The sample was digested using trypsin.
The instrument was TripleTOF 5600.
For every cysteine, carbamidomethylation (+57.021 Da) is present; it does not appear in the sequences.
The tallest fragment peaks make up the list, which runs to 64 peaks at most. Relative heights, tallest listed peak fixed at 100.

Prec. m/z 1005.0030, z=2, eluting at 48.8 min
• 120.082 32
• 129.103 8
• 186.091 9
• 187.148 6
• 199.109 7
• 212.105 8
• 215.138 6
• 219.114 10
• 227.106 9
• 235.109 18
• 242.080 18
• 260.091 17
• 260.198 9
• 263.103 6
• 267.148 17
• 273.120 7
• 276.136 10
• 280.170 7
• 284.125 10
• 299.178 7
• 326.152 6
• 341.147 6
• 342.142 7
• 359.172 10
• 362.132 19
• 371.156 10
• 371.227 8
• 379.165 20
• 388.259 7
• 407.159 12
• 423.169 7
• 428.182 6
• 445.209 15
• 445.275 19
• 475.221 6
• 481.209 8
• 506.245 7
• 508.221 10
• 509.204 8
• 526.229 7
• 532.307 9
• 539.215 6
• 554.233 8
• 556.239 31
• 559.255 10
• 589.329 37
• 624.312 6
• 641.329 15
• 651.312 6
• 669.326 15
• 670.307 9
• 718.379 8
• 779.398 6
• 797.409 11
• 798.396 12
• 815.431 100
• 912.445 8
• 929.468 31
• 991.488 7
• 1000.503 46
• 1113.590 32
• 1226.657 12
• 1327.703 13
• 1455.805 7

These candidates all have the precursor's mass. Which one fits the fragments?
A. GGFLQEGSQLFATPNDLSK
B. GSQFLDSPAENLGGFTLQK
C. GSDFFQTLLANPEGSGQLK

Answer: C
Matched b and y ions per candidate: 0 for A, 2 for B and 16 for C.

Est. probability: 0.99
Peak labels: imm F (120.082); y1-H2O (129.103); internal-NP (212.105); internal-TL (215.138); internal-DF-CO (235.109); b3-H2O (242.080); b3 (260.091); y2 (260.198); internal-DF (263.103); internal-SGQ (273.120); internal-FQ (276.136); internal-PEG (284.125); internal-NPE (341.147); internal-PEGS (371.156); y3-NH3 (371.227); a4 (379.165); y3 (388.259); b4 (407.159); y4 (445.275); a5 (526.229); y5 (532.307); b5 (554.233); internal-PEGSGQ (556.239); y6 (589.329); y7 (718.379); y8-H2O (797.409); y8-NH3 (798.396); y8 (815.431); y9-NH3 (912.445); y9 (929.468); b9-H2O (991.488); y10 (1000.503); y11 (1113.590); y12 (1226.657); y13 (1327.703); y14 (1455.805)